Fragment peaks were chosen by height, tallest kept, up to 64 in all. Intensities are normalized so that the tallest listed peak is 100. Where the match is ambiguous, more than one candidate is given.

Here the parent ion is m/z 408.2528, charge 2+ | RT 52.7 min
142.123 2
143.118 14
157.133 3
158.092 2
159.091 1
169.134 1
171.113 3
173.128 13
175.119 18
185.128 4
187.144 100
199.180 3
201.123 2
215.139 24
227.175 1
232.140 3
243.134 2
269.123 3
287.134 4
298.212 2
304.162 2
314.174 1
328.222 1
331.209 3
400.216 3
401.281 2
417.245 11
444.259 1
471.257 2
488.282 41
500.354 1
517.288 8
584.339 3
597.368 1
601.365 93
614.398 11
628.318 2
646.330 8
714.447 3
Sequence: TLLALER
Conf.: 99%
Elemental formula: C36H66N10O11; Precursor error: -0.3 ppm; Backbone bonds with an ion: 6 of 6; Protein match: Thrombospondin-1 (THBS1, P07996); Position in protein: 103-109; Peptide ends: one end was not made by the enzyme; Stretches of unproven order: none
Labelled peaks:
142.123 2 ?
143.118 14 ?
157.133 3 int(LA-CO)
158.092 2 y1-NH3
159.091 1 ?
169.134 1 ?
171.113 3 ?
173.128 13 ?
175.119 18 y1
185.128 4 int(LA)
187.144 100 a2
199.180 3 int(LL-CO)
201.123 2 ?
215.139 24 b2
227.175 1 int(LL)
232.140 3 ?
243.134 2 int(LE)
269.123 3 ?
287.134 4 y2-NH3
298.212 2 int(LLA)
304.162 2 y2
314.174 1 ?
328.222 1 b3
331.209 3 ?
400.216 3 y3-NH3
401.281 2 ?
417.245 11 y3
444.259 1 ?
471.257 2 y4-NH3
488.282 41 y4
500.354 1 ?
517.288 8 ?
584.339 3 y5-NH3
597.368 1 ?
601.365 93 y5
614.398 11 ?
628.318 2 ?
646.330 8 ?
714.447 3 y6

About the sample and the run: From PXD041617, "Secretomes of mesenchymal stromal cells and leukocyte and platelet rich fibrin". Source organism: Homo sapiens. The sample: material: L-PRF conditioned medium; extract: conditioned medium, 3 kDa ultrafiltration. Proteolytic enzyme: trypsin. Instrument and fragmentation method: LTQ Orbitrap Elite, HCD.